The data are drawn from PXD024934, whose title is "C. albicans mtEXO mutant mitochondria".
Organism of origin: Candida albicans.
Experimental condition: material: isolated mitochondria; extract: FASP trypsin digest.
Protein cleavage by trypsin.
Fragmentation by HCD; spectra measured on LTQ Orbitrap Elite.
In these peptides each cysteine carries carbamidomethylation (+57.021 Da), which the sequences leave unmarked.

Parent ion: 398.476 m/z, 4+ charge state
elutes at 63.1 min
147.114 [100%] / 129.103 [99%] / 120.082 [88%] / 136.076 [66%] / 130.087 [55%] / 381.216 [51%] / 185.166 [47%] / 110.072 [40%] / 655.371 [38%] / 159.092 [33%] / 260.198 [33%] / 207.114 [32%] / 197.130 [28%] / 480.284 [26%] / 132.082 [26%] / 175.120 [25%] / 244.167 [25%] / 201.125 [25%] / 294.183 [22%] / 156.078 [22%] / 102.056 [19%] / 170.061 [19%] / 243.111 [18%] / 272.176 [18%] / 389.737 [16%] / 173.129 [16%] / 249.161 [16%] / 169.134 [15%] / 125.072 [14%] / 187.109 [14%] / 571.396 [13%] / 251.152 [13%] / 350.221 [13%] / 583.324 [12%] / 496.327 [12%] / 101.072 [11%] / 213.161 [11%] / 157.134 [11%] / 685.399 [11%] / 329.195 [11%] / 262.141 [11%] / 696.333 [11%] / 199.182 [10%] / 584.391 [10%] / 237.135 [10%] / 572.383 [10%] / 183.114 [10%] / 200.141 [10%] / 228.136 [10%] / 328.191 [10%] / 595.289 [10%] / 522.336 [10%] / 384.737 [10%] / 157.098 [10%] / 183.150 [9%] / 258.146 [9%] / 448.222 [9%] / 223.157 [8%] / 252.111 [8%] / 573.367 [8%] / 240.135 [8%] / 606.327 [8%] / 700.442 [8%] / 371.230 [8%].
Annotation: imm. E 102.056; imm. F 120.082; y1-18 129.103; y1-17 130.087; y1 147.114; y2 294.183; y3 381.216; y4 480.284
Peptide: KDEKPVVSEVVSFK 90%
Modified residues: none
Formula: C72H119N17O23
Calculated mass: 1589.8665 Da
Intensity explained: 33%
Bond coverage: 4 of 13
Species: Candida albicans
Order not shown by the fragments: K1-V10